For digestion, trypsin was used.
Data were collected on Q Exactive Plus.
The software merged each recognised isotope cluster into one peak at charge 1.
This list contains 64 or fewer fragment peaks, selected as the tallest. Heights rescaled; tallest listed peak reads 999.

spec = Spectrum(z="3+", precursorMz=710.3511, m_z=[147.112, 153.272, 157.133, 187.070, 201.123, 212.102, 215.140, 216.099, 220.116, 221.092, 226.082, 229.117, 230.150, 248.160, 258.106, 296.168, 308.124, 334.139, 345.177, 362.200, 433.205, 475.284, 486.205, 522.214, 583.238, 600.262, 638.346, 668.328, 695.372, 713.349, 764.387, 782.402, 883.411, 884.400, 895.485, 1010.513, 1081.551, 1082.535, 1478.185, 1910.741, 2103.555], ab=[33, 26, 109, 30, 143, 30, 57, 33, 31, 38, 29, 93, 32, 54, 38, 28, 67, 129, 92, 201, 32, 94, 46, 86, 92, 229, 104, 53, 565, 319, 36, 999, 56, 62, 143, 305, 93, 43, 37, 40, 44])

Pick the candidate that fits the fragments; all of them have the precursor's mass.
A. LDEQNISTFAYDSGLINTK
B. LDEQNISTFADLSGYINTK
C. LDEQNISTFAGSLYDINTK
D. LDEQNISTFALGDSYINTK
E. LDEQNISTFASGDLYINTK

B, that is, LDEQNISTFADLSGYINTK. Per candidate, the matched b and y ions number 9 for A, 13 for B, 9 for C, 10 for D and 10 for E.

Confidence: very high, 99%
Matched peaks:
147.112: y1
187.070: internal-AD
201.123: a2
216.099: internal-NT
221.092: internal-GY
229.117: b2
230.150: y2-H2O
248.160: y2
258.106: internal-EQ
308.124: internal-SGY
334.139: internal-FAD
345.177: y3-NH3
362.200: y3
475.284: y4
583.238: b5-NH3
600.262: b5
638.346: y5
695.372: y6
713.349: b6
764.387: y7-H2O
782.402: y7
883.411: b8-H2O
884.400: b8-NH3
895.485: y8
1010.513: y9
1081.551: y10